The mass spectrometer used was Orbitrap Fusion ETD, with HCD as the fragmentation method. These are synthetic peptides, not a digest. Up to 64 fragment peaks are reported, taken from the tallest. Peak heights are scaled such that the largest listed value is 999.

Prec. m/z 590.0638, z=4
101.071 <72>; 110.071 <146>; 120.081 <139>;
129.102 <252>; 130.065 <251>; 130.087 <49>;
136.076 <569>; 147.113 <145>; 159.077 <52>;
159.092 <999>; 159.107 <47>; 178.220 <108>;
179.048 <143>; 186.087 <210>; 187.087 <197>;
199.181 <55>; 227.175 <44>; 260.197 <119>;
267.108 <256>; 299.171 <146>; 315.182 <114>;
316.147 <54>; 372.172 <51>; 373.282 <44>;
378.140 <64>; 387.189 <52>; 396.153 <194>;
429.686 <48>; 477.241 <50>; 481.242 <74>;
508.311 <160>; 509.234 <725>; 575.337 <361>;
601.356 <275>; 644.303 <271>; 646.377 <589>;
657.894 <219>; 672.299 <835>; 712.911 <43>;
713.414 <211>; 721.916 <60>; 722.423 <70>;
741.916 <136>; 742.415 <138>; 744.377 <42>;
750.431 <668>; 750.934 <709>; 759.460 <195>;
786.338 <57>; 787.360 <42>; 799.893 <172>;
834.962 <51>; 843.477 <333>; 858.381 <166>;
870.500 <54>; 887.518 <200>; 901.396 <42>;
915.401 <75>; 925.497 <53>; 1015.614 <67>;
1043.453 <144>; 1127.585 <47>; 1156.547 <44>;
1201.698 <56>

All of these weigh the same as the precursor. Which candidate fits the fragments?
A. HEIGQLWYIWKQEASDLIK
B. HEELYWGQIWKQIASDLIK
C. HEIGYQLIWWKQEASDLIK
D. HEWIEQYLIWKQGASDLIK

Best fit: B

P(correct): 99%
Explained peaks:
| m/z | ion |
|---|---|
| 101.071 | imm(Q) |
| 110.071 | imm(H) |
| 129.102 | y1-H2O |
| 130.087 | y1-NH3 |
| 136.076 | imm(Y) |
| 147.113 | y1 |
| 159.077 | int(AS) |
| 159.092 | imm(W) |
| 186.087 | int(GQ) |
| 199.181 | int(LI-CO) |
| 227.175 | int(LI) |
| 260.197 | y2 |
| 267.108 | b2 |
| 299.171 | int(GQI) |
| 315.182 | y6-NH3++ |
| 316.147 | int(SDL) |
| 372.172 | int(EEL) |
| 373.282 | y3 |
| 378.140 | b3-H2O |
| 387.189 | int(IASD) |
| 396.153 | b3 |
| 429.686 | b6++ |
| 481.242 | a4 |
| 508.311 | y9++ |
| 509.234 | b4 |
| 575.337 | y5 |
| 601.356 | y10++ |
| 644.303 | a5 |
| 646.377 | y6 |
| 657.894 | y11++ |
| 672.299 | b5 |
| 712.911 | y12-H2O++ |
| 713.414 | y12-NH3++ |
| 721.916 | y12++ |
| 722.423 | y12++ isotope |
| 741.916 | y13-NH3++ |
| 742.415 | y13-NH3++ isotope |
| 750.431 | y13++ |
| 750.934 | y13++ isotope |
| 759.460 | y7 |
| 799.893 | b12++ |
| 834.962 | y14-NH3++ |
| 843.477 | y14++ |
| 858.381 | b6 |
| 870.500 | y8-NH3 |
| 887.518 | y8 |
| 915.401 | b7 |
| 1015.614 | y9 |
| 1043.453 | b8 |
| 1156.547 | b9 |
| 1201.698 | y10 |